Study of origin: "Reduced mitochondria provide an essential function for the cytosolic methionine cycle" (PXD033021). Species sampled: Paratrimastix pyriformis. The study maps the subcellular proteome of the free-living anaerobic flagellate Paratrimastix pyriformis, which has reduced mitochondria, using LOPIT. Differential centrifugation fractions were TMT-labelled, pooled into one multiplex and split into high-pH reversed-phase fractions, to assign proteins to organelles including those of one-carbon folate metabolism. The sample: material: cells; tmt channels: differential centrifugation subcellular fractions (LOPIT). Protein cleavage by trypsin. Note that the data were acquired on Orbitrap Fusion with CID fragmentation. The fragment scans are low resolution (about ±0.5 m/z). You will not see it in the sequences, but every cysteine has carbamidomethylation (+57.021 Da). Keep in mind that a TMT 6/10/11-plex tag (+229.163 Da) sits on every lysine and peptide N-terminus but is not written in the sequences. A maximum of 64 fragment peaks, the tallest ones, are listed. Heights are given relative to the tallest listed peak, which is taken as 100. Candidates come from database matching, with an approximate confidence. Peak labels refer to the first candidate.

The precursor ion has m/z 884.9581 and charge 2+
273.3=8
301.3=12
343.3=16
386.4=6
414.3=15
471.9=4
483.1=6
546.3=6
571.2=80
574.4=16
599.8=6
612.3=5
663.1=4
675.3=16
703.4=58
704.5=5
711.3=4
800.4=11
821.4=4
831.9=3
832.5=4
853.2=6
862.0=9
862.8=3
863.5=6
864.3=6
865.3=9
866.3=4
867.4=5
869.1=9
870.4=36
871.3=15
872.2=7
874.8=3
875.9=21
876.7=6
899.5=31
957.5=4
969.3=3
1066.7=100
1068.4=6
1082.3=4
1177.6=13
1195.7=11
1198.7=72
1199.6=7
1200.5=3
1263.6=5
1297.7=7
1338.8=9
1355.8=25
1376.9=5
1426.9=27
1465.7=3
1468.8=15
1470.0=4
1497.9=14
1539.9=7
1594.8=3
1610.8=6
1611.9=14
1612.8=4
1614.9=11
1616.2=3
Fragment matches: y3 +APR = 343.3; y5 +VE = 571.2; y8 +PSD = 870.4; y10 +PV = 1066.7; y11 +E = 1195.7; y12 +C = 1355.8; y13 +L = 1468.8; b1 +A = 301.3; b2 +L = 414.3; b3 +C = 574.4; b4 +E = 703.4; b5 +P = 800.4; b6 +V = 899.5; b9 +PSD = 1198.7; b10 +V = 1297.7; b11 +E = 1426.9; b12 +A = 1497.9; b13 +P = 1594.8; y11-H2O = 1177.6; a1 = 273.3; a2 = 386.4; a3 = 546.3; a4 = 675.3; precursor-H2O^2 = 875.9; b4 isotope = 704.5; y8 isotope = 871.3; b9 isotope = 1199.6; y13 isotope = 1470.0
Putative peptide: ALCEPVPSDVEAPR (secure)
Theoretical neutral mass: 1767.9028 Da; Mass error: -0.7 ppm; Matched intensity: 77%; Bond coverage: 11 of 13